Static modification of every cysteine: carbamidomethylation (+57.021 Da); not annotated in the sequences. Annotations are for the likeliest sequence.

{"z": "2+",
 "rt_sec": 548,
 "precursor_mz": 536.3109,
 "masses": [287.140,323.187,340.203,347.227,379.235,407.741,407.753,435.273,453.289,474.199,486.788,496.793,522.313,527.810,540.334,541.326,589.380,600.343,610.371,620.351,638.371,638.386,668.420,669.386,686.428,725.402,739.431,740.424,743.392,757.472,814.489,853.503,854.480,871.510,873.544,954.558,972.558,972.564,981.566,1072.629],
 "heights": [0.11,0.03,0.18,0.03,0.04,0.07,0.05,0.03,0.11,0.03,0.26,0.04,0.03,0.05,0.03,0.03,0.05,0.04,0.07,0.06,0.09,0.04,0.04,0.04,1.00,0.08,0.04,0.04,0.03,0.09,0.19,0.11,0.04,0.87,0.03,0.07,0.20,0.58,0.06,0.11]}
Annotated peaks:
y5 589.38
y6 686.43
y7 757.47
y7^2+ 379.24
y8 814.49
y8^2+ 407.75
y9 871.51
y10 972.56
y10^2+ 486.79
b8 725.40
y6-18 668.42
y9-18 853.50
y9-17 854.48
precursor-17^2+ 527.81
internal-TGGA 287.14
internal-PNK 340.20
internal-PNKL 453.29
Proposed sequence: VTGGAPNKLSK, probability 0.99
Mods: none
Error: -1.1 ppm
Bond coverage: 7 of 10
Precursor neutral mass: 1070.607 Da
Residues the ladder does not order: N7-K8, L9-K11

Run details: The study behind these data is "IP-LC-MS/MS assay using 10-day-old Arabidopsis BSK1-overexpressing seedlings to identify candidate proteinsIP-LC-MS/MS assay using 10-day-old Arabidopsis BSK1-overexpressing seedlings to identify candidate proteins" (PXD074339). Biological source: Arabidopsis thaliana. Sample conditions: material: seedlings; time: 10 days; extract: anti-GFP immunoprecipitation. Cleavage enzyme: trypsin. MS instrument: timsTOF Pro | fragmentation: CID.